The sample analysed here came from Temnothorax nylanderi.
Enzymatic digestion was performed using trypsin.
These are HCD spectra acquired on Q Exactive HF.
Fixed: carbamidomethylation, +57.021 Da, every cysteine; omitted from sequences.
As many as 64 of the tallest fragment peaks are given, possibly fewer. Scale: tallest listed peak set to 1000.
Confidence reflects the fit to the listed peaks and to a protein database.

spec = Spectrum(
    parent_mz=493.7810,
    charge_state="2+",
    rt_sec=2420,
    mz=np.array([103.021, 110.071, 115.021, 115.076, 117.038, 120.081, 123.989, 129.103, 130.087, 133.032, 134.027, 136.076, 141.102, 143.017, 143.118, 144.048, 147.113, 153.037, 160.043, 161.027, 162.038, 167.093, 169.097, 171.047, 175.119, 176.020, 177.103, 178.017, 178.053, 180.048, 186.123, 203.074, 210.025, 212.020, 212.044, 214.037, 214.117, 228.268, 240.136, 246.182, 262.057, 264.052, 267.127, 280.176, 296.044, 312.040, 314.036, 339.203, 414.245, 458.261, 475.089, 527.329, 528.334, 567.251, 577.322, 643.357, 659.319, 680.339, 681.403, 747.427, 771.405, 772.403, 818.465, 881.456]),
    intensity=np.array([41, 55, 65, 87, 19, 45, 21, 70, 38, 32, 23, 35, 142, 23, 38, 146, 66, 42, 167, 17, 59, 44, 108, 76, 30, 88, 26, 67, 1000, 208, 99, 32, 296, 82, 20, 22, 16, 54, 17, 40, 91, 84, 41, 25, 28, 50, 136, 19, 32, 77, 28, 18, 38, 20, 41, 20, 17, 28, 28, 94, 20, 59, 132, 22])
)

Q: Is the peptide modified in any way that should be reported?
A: Modifications to report: none.

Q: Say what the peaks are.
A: y1-H2O (129.103) | y1-NH3 (130.087) | a2 (141.102) | y1 (147.113) | b2 (169.097) | b3 (240.136) | y2 (246.182) | y9++ (458.261) | y5 (577.322) | y7 (747.427) | y8 (818.465)

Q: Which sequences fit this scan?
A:
- APAGLTTEVK: 99%

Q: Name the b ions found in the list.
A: b2 and b3.